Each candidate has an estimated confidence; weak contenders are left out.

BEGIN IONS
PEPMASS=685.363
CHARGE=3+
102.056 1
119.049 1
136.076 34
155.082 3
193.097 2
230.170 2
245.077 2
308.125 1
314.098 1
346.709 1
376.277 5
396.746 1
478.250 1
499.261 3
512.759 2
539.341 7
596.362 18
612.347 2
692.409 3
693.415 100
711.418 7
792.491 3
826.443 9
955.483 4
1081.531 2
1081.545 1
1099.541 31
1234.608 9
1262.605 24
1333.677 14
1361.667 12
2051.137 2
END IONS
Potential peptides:
- AGRVDLVDESGYVPGYK(tmt) (prob. 0.99)
Formula: C89[13C]4H145N22[15N]O29
Share of listed intensity explained: 97%
Bonds covered: 11 of 16
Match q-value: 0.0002
Taxon: Mus musculus
Residues the ladder does not order: A1-D5, S10-G11
Assigned peaks: 376.277 = y1; 539.341 = y2; 596.362 = y3; 693.415 = y4; 792.491 = y5; 396.746 = y5(2+); 499.261 = b5; 612.347 = b6; 711.418 = b7; 826.443 = b8; 955.483 = b9; 478.250 = b9(2+); 1099.541 = b11; 1262.605 = b12; 1361.667 = b13; 512.759 = b10-H2O(2+); 1081.531 = b11-H2O; 1234.608 = a12; 1333.677 = a13; 155.082 = int(PG); 245.077 = int(DE); 308.125 = int(SGY); 102.056 = E immonium; 136.076 = Y immonium; 230.170 = whole tag

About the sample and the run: The sample analysed here came from Mus musculus. Sample conditions: material: brain myelin; mixed conditions: wild type and FA2H knockout at 6, 13 and 17 months. Digestion: trypsin. Acquisition instrument: LTQ Orbitrap Velos. Multiply charged fragments may be listed at their singly charged m/z, since the data were charge-deconvoluted.